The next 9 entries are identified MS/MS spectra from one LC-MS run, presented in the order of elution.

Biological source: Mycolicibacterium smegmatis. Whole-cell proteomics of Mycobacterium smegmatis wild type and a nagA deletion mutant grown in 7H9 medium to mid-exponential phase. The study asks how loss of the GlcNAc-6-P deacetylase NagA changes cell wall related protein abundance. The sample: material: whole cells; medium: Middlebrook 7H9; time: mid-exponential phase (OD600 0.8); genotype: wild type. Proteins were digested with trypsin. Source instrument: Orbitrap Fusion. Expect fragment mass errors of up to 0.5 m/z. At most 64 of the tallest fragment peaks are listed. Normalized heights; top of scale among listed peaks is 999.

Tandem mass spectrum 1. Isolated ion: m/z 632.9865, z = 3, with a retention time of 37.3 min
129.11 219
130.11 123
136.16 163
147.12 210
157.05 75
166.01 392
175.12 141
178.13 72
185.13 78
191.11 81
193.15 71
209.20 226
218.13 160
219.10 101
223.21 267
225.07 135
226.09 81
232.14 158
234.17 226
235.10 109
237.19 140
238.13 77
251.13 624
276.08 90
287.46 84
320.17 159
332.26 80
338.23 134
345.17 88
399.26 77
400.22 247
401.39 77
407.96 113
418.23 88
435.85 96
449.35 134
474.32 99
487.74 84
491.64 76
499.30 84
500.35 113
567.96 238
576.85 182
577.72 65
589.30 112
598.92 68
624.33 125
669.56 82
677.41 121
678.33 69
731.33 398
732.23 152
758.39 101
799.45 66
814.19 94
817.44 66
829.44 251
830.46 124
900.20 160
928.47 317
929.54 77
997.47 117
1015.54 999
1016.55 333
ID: YVHVLADGDIHSSGDLAK [very strong]
Matched intensity: 19%
Cleavages seen: 6 of 17
Protein: Uncharacterized oxidoreductase MSMEG_1603/MSMEI_1564 (MSMEG_1603, A0QSU4)
Protein's organism: Mycolicibacterium smegmatis
Matched peaks:
129.11 219 y1-H2O
130.11 123 ?
136.16 163 immonium Y
147.12 210 y1
157.05 75 ?
166.01 392 y3^2
175.12 141 ?
178.13 72 ?
185.13 78 ?
191.11 81 ?
193.15 71 ?
209.20 226 ?
218.13 160 y2
219.10 101 ?
223.21 267 ?
225.07 135 ?
226.09 81 ?
232.14 158 ?
234.17 226 ?
235.10 109 ?
237.19 140 ?
238.13 77 ?
251.13 624 ?
276.08 90 ?
287.46 84 ?
320.17 159 ?
332.26 80 ?
338.23 134 ?
345.17 88 ?
399.26 77 ?
400.22 247 b3
401.39 77 b3 isotope
407.96 113 y8^2 or b11^3
418.23 88 ?
435.85 96 ?
449.35 134 ?
474.32 99 ?
487.74 84 ?
491.64 76 ?
499.30 84 b4
500.35 113 ?
567.96 238 ?
576.85 182 ?
577.72 65 ?
589.30 112 ?
598.92 68 y12-H2O^2
624.33 125 ?
669.56 82 ?
677.41 121 y7
678.33 69 y7 isotope
731.33 398 ?
732.23 152 ?
758.39 101 ?
799.45 66 ?
814.19 94 ?
817.44 66 ?
829.44 251 ?
830.46 124 ?
900.20 160 ?
928.47 317 ?
929.54 77 ?
997.47 117 ?
1015.54 999 ?
1016.55 333 ?

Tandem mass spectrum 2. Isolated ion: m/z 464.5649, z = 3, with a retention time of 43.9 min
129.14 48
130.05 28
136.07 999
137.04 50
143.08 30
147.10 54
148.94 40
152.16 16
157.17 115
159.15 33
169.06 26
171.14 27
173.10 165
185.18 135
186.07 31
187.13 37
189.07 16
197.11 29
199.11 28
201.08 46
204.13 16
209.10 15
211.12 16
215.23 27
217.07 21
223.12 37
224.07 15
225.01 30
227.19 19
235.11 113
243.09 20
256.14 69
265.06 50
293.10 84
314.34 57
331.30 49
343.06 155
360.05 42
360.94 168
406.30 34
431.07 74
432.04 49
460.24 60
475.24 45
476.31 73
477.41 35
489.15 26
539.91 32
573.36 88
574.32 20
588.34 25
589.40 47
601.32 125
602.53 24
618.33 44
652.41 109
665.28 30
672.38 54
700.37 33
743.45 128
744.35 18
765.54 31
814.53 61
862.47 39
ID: LSLTDDEWREK [strong]
Matched intensity: 14%
Cleavages seen: 5 of 10
Protein: peptide-methionine (R)-S-oxide reductase (MSMEI_2715, I7FK99)
Protein's organism: Mycolicibacterium smegmatis
Matched peaks:
129.14 48 y1-H2O
130.05 28 ?
136.07 999 ?
137.04 50 ?
143.08 30 ?
147.10 54 y1
148.94 40 ?
152.16 16 ?
157.17 115 ?
159.15 33 immonium W
169.06 26 ?
171.14 27 ?
173.10 165 a2
185.18 135 ?
186.07 31 ?
187.13 37 ?
189.07 16 ?
197.11 29 ?
199.11 28 ?
201.08 46 b2
204.13 16 ?
209.10 15 ?
211.12 16 ?
215.23 27 ?
217.07 21 ?
223.12 37 ?
224.07 15 ?
225.01 30 ?
227.19 19 ?
235.11 113 ?
243.09 20 ?
256.14 69 ?
265.06 50 ?
293.10 84 ?
314.34 57 ?
331.30 49 ?
343.06 155 ?
360.05 42 ?
360.94 168 ?
406.30 34 ?
431.07 74 ?
432.04 49 ?
460.24 60 ?
475.24 45 ?
476.31 73 ?
477.41 35 ?
489.15 26 ?
539.91 32 y8^2
573.36 88 ?
574.32 20 ?
588.34 25 ?
589.40 47 ?
601.32 125 y4-NH3
602.53 24 ?
618.33 44 y4
652.41 109 ?
665.28 30 ?
672.38 54 ?
700.37 33 ?
743.45 128 ?
744.35 18 ?
765.54 31 ?
814.53 61 ?
862.47 39 y6

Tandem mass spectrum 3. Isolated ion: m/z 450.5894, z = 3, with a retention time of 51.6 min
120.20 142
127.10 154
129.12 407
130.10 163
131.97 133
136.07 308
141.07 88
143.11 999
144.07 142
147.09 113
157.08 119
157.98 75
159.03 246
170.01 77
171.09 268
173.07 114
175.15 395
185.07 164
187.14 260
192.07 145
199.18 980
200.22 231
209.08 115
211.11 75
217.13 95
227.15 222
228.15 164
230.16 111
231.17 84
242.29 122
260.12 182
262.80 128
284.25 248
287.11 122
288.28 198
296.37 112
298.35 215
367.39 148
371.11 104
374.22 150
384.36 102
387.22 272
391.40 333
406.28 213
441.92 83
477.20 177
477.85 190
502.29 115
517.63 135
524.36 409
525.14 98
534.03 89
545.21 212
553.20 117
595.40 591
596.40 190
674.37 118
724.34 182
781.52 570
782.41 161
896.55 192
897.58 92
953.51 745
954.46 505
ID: ILGLGDGEAHVIR [very strong]
Matched intensity: 49%
Cleavages seen: 11 of 12
Protein: Beta-carbonic anhydrase 1 (MSMEI_4858, I7G6I0)
Protein's organism: Mycolicibacterium smegmatis
Matched peaks:
120.20 142 ?
127.10 154 ?
129.12 407 ?
130.10 163 ?
131.97 133 ?
136.07 308 ?
141.07 88 ?
143.11 999 ?
144.07 142 ?
147.09 113 ?
157.08 119 ?
157.98 75 ?
159.03 246 ?
170.01 77 ?
171.09 268 ?
173.07 114 ?
175.15 395 y1
185.07 164 ?
187.14 260 ?
192.07 145 ?
199.18 980 a2
200.22 231 ?
209.08 115 ?
211.11 75 ?
217.13 95 ?
227.15 222 b2
228.15 164 ?
230.16 111 ?
231.17 84 ?
242.29 122 ?
260.12 182 ?
262.80 128 y4^2
284.25 248 b3
287.11 122 ?
288.28 198 y2
296.37 112 ?
298.35 215 y5^2
367.39 148 ?
371.11 104 ?
374.22 150 ?
384.36 102 ?
387.22 272 y3
391.40 333 y7^2
406.28 213 ?
441.92 83 ?
477.20 177 y9^2
477.85 190 ?
502.29 115 ?
517.63 135 ?
524.36 409 y4
525.14 98 ?
534.03 89 y10^2
545.21 212 ?
553.20 117 ?
595.40 591 y5
596.40 190 y5 isotope
674.37 118 ?
724.34 182 y6
781.52 570 y7
782.41 161 y7 isotope
896.55 192 y8
897.58 92 y8 isotope
953.51 745 y9
954.46 505 y9 isotope

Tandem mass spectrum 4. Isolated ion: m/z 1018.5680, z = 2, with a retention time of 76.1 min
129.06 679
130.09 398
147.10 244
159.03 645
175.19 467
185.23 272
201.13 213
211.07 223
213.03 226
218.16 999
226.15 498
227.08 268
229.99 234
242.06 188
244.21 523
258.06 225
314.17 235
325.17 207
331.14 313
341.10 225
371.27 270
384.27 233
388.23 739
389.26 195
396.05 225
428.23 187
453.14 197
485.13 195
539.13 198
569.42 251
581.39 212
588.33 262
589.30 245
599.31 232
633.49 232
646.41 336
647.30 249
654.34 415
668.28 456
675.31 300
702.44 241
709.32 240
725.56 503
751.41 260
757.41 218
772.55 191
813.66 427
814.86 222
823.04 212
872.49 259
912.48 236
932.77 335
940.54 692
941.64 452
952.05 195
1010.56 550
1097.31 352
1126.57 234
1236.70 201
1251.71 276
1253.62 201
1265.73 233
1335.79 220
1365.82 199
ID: AREVLGWQPQVALAEGIAK [very strong]
Matched intensity: 39%
Cleavages seen: 9 of 18
Protein: UDP-glucose 4-epimerase (MSMEG_6142, A0R5C5)
Protein's organism: Mycolicibacterium smegmatis
Matched peaks:
129.06 679 y1-H2O
130.09 398 ?
147.10 244 y1
159.03 645 immonium W
175.19 467 ?
185.23 272 ?
201.13 213 y2-NH3
211.07 223 b2-NH3
213.03 226 ?
218.16 999 y2
226.15 498 ?
227.08 268 ?
229.99 234 ?
242.06 188 ?
244.21 523 ?
258.06 225 ?
314.17 235 y3-NH3
325.17 207 ?
331.14 313 y3
341.10 225 ?
371.27 270 y4-NH3
384.27 233 ?
388.23 739 y4
389.26 195 y4 isotope
396.05 225 ?
428.23 187 a4
453.14 197 ?
485.13 195 ?
539.13 198 ?
569.42 251 b5
581.39 212 ?
588.33 262 y6
589.30 245 ?
599.31 232 ?
633.49 232 ?
646.41 336 ?
647.30 249 ?
654.34 415 ?
668.28 456 b12^2
675.31 300 ?
702.44 241 ?
709.32 240 ?
725.56 503 ?
751.41 260 ?
757.41 218 ?
772.55 191 y8
813.66 427 ?
814.86 222 ?
823.04 212 ?
872.49 259 ?
912.48 236 a8
932.77 335 ?
940.54 692 b8
941.64 452 b8 isotope
952.05 195 ?
1010.56 550 ?
1097.31 352 ?
1126.57 234 ?
1236.70 201 a11
1251.71 276 ?
1253.62 201 ?
1265.73 233 ?
1335.79 220 b12
1365.82 199 ?

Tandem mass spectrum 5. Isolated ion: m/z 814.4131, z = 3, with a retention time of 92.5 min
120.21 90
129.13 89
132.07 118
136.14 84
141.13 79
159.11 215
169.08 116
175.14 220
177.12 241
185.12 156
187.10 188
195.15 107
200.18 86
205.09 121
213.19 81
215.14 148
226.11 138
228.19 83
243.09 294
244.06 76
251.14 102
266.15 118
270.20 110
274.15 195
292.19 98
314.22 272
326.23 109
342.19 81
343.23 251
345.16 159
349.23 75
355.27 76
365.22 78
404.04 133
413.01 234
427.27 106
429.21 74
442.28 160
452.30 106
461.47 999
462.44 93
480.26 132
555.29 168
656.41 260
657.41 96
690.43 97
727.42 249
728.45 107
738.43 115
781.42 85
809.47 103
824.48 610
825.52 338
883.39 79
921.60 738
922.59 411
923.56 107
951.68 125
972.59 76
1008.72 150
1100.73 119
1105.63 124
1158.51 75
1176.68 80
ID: GFSAWYAGHVDLTDPPATLVPAR [strong]
Matched intensity: 59%
Cleavages seen: 10 of 22
Matched peaks:
120.21 90 immonium F
129.13 89 ?
132.07 118 ?
136.14 84 immonium Y
141.13 79 ?
159.11 215 immonium W
169.08 116 ?
175.14 220 y1
177.12 241 a2
185.12 156 ?
187.10 188 b2-H2O
195.15 107 ?
200.18 86 ?
205.09 121 b2
213.19 81 ?
215.14 148 ?
226.11 138 ?
228.19 83 y2-H2O
243.09 294 ?
244.06 76 ?
251.14 102 ?
266.15 118 ?
270.20 110 ?
274.15 195 b3-H2O
292.19 98 b3
314.22 272 ?
326.23 109 y3-NH3
342.19 81 ?
343.23 251 y3
345.16 159 b4-H2O
349.23 75 ?
355.27 76 y7-H2O^2
365.22 78 ?
404.04 133 ?
413.01 234 ?
427.27 106 ?
429.21 74 ?
442.28 160 y4
452.30 106 ?
461.47 999 y9^2
462.44 93 ?
480.26 132 ?
555.29 168 y5
656.41 260 y6
657.41 96 y6 isotope
690.43 97 ?
727.42 249 y7
728.45 107 y7 isotope
738.43 115 ?
781.42 85 ?
809.47 103 b15^2
824.48 610 y8
825.52 338 y8 isotope
883.39 79 ?
921.60 738 y9
922.59 411 y9 isotope
923.56 107 ?
951.68 125 ?
972.59 76 ?
1008.72 150 ?
1100.73 119 ?
1105.63 124 ?
1158.51 75 ?
1176.68 80 ?

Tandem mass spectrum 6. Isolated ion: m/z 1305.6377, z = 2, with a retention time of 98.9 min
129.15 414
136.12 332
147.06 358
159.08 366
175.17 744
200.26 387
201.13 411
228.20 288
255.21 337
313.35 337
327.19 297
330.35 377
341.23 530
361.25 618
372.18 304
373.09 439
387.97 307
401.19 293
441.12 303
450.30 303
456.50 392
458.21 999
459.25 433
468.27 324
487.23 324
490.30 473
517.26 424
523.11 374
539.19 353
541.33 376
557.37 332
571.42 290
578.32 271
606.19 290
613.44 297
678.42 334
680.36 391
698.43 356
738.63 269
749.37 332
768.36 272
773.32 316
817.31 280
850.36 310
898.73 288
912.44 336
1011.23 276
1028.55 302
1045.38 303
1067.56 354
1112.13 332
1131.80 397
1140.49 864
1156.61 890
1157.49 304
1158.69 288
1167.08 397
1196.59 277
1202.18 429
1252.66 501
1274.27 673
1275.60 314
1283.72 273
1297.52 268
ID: RGEDVPEELDVAPLGVISEDEWR [strong]
Matched intensity: 23%
Cleavages seen: 7 of 22
Protein: Nucleoside triphosphate pyrophosphohydrolase (mazG, A0R3C4)
Protein's organism: Mycolicibacterium smegmatis
Matched peaks:
129.15 414 a1
136.12 332 ?
147.06 358 ?
159.08 366 immonium W
175.17 744 y1
200.26 387 ?
201.13 411 ?
228.20 288 ?
255.21 337 ?
313.35 337 ?
327.19 297 ?
330.35 377 ?
341.23 530 ?
361.25 618 y2
372.18 304 ?
373.09 439 ?
387.97 307 ?
401.19 293 ?
441.12 303 ?
450.30 303 ?
456.50 392 ?
458.21 999 b4
459.25 433 ?
468.27 324 ?
487.23 324 ?
490.30 473 y3
517.26 424 ?
523.11 374 ?
539.19 353 ?
541.33 376 ?
557.37 332 b5
571.42 290 ?
578.32 271 ?
606.19 290 ?
613.44 297 ?
678.42 334 ?
680.36 391 ?
698.43 356 ?
738.63 269 ?
749.37 332 ?
768.36 272 ?
773.32 316 ?
817.31 280 ?
850.36 310 ?
898.73 288 ?
912.44 336 b8
1011.23 276 ?
1028.55 302 ?
1045.38 303 ?
1067.56 354 ?
1112.13 332 ?
1131.80 397 ?
1140.49 864 b10
1156.61 890 ?
1157.49 304 ?
1158.69 288 ?
1167.08 397 ?
1196.59 277 ?
1202.18 429 ?
1252.66 501 ?
1274.27 673 ?
1275.60 314 ?
1283.72 273 y11-NH3
1297.52 268 prec-NH3^2

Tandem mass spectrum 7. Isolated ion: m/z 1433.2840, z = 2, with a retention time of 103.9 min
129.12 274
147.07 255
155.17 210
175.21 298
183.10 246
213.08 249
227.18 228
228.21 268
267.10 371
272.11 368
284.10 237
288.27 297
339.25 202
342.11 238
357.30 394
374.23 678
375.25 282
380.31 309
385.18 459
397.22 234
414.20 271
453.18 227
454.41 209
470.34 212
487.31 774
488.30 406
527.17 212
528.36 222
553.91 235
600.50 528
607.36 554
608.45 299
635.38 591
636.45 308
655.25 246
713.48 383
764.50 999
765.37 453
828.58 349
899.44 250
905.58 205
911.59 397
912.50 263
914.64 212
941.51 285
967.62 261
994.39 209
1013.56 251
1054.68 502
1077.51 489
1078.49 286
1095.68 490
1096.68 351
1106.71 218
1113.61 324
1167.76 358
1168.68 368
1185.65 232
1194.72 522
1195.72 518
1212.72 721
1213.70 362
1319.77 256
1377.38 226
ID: IDGVLHEFTTVPGVKEDVTDIILNLK [strong]
Matched intensity: 47%
Cleavages seen: 12 of 25
Protein: DNA-directed RNA polymerase subunit alpha (rpoA, A0QSL8)
Protein's organism: Mycolicibacterium smegmatis
Matched peaks:
129.12 274 y1-H2O
147.07 255 y1
155.17 210 ?
175.21 298 ?
183.10 246 ?
213.08 249 ?
227.18 228 ?
228.21 268 ?
267.10 371 ?
272.11 368 ?
284.10 237 ?
288.27 297 ?
339.25 202 ?
342.11 238 ?
357.30 394 a4 or y3-NH3
374.23 678 y3
375.25 282 ?
380.31 309 ?
385.18 459 b4
397.22 234 ?
414.20 271 ?
453.18 227 ?
454.41 209 ?
470.34 212 a5 or y4-NH3
487.31 774 y4
488.30 406 ?
527.17 212 ?
528.36 222 ?
553.91 235 ?
600.50 528 y5
607.36 554 ?
608.45 299 ?
635.38 591 b6
636.45 308 b6 isotope
655.25 246 ?
713.48 383 y6
764.50 999 b7
765.37 453 b7 isotope
828.58 349 y7
899.44 250 ?
905.58 205 ?
911.59 397 b8
912.50 263 b8 isotope
914.64 212 ?
941.51 285 ?
967.62 261 ?
994.39 209 b9-H2O
1013.56 251 ?
1054.68 502 ?
1077.51 489 ?
1078.49 286 ?
1095.68 490 b10-H2O
1096.68 351 b10-H2O isotope
1106.71 218 ?
1113.61 324 b10
1167.76 358 ?
1168.68 368 ?
1185.65 232 ?
1194.72 522 b11-H2O
1195.72 518 ?
1212.72 721 b11
1213.70 362 b11 isotope
1319.77 256 ?
1377.38 226 ?

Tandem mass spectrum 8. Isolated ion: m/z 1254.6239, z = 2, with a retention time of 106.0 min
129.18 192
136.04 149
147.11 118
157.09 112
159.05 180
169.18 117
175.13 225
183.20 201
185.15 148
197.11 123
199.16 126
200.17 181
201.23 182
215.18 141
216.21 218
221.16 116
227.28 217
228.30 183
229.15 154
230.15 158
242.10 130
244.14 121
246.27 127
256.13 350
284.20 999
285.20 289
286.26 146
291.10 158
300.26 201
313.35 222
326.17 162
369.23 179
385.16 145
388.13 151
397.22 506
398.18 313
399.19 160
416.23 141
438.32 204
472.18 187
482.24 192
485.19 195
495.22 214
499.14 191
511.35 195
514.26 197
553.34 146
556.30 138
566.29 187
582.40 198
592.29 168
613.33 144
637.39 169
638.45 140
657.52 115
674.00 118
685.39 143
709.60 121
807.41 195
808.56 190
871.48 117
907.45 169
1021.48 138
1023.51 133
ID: SQPWILAYEDANVDVGLAAGFSGK [strong]
Matched intensity: 22%
Cleavages seen: 10 of 23
Protein: Malate synthase G (glcB, I7FMS9)
Protein's organism: Mycolicibacterium smegmatis
Matched peaks:
129.18 192 y1-H2O
136.04 149 immonium Y
147.11 118 y1
157.09 112 ?
159.05 180 immonium W
169.18 117 ?
175.13 225 ?
183.20 201 ?
185.15 148 ?
197.11 123 ?
199.16 126 b2-NH3
200.17 181 ?
201.23 182 ?
215.18 141 ?
216.21 218 b2
221.16 116 ?
227.28 217 ?
228.30 183 ?
229.15 154 ?
230.15 158 ?
242.10 130 ?
244.14 121 ?
246.27 127 ?
256.13 350 ?
284.20 999 ?
285.20 289 ?
286.26 146 ?
291.10 158 y3
300.26 201 ?
313.35 222 ?
326.17 162 ?
369.23 179 ?
385.16 145 ?
388.13 151 ?
397.22 506 ?
398.18 313 ?
399.19 160 ?
416.23 141 ?
438.32 204 y4
472.18 187 ?
482.24 192 b4-NH3
485.19 195 ?
495.22 214 y5
499.14 191 b4
511.35 195 ?
514.26 197 ?
553.34 146 ?
556.30 138 ?
566.29 187 y6
582.40 198 ?
592.29 168 ?
613.33 144 ?
637.39 169 y7
638.45 140 ?
657.52 115 ?
674.00 118 ?
685.39 143 ?
709.60 121 ?
807.41 195 y9
808.56 190 ?
871.48 117 ?
907.45 169 ?
1021.48 138 y11
1023.51 133 ?

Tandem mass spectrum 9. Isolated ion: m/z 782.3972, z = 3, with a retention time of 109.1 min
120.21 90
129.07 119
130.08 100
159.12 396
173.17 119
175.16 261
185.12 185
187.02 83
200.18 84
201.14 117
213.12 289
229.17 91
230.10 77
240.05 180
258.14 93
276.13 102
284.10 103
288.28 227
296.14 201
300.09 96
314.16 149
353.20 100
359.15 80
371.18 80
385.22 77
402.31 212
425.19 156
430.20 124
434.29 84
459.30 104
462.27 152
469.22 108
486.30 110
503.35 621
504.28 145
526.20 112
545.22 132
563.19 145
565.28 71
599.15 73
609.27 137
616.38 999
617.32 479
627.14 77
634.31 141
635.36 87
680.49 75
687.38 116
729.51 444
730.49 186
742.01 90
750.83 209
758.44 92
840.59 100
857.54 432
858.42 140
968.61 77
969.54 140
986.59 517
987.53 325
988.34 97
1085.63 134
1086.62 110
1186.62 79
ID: AGFWTAPDPDTTVEQLLTNLR [very strong]
Matched intensity: 65%
Cleavages seen: 15 of 20
Protein: Carbamoyl phosphate synthase large chain (carB, A0QWS5)
Protein's organism: Mycolicibacterium smegmatis
Matched peaks:
120.21 90 immonium F
129.07 119 b2
130.08 100 ?
159.12 396 immonium W
173.17 119 ?
175.16 261 y1
185.12 185 ?
187.02 83 ?
200.18 84 ?
201.14 117 ?
213.12 289 ?
229.17 91 ?
230.10 77 ?
240.05 180 ?
258.14 93 b3-H2O
276.13 102 b3
284.10 103 ?
288.28 227 y2
296.14 201 ?
300.09 96 ?
314.16 149 ?
353.20 100 ?
359.15 80 ?
371.18 80 ?
385.22 77 y3-NH3
402.31 212 y3
425.19 156 ?
430.20 124 ?
434.29 84 a4
459.30 104 ?
462.27 152 b4
469.22 108 ?
486.30 110 y4-NH3
503.35 621 y4
504.28 145 y4 isotope
526.20 112 ?
545.22 132 b5-H2O
563.19 145 b5
565.28 71 ?
599.15 73 ?
609.27 137 ?
616.38 999 y5
617.32 479 y5 isotope
627.14 77 ?
634.31 141 b6
635.36 87 ?
680.49 75 b13^2
687.38 116 ?
729.51 444 y6
730.49 186 y6 isotope
742.01 90 ?
750.83 209 ?
758.44 92 ?
840.59 100 ?
857.54 432 y7
858.42 140 y7 isotope
968.61 77 y8-H2O
969.54 140 y8-NH3
986.59 517 y8
987.53 325 y8 isotope
988.34 97 ?
1085.63 134 y9
1086.62 110 y9 isotope
1186.62 79 y10